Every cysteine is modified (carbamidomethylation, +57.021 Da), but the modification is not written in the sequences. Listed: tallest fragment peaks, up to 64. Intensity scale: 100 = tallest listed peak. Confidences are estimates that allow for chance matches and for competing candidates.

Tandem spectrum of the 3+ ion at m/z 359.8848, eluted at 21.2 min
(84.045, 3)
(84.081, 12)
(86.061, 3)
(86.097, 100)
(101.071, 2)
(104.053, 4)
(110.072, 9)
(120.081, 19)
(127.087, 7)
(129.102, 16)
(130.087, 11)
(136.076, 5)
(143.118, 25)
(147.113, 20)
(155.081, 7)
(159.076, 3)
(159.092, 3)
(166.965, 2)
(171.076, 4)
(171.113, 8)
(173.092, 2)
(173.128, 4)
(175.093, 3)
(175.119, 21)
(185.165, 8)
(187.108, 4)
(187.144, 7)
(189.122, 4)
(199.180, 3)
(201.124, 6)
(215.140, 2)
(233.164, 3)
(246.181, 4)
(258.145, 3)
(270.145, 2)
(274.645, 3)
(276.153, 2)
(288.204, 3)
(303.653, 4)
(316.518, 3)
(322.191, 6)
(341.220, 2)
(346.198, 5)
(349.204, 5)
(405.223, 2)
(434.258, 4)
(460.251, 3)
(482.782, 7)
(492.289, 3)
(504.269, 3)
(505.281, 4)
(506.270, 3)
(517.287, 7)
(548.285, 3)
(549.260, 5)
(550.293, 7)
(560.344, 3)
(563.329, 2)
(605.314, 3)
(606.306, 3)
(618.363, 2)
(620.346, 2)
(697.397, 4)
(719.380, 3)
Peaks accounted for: 84.08 immonium K-NH3, 86.10 immonium L/I, 110.07 immonium H, 129.10 y1-H2O, 130.09 y1-NH3, 147.11 y1, 215.14 y4-NH3^2, 246.18 y2, 322.19 y9^3, 349.20 y6^2, 405.22 int. PGLH, 434.26 y8^2, 482.78 y9^2, 560.34 y5, 697.40 y6, 719.38 b7
Call: LPGLHNSLVK [99%]
Mods: none
Elemental formula: C49H84N14O13
Intensity explained: 47%
Cleavages seen: 7 of 9
Protein's organism: Homo sapiens
Precursor neutral mass: 1076.633 Da
Stretches of unproven order: G3-L4, N6-S7

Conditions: Sample origin: Homo sapiens. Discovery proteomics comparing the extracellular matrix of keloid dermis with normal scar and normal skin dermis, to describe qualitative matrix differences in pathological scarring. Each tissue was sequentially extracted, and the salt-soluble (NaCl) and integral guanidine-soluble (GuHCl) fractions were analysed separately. Conditions of this sample: material: dermis (de-epithelialized skin); extract: 0.5 M sodium chloride (loosely bound ECM fraction). Digestion enzyme: trypsin. Note that the instrument was Q Exactive.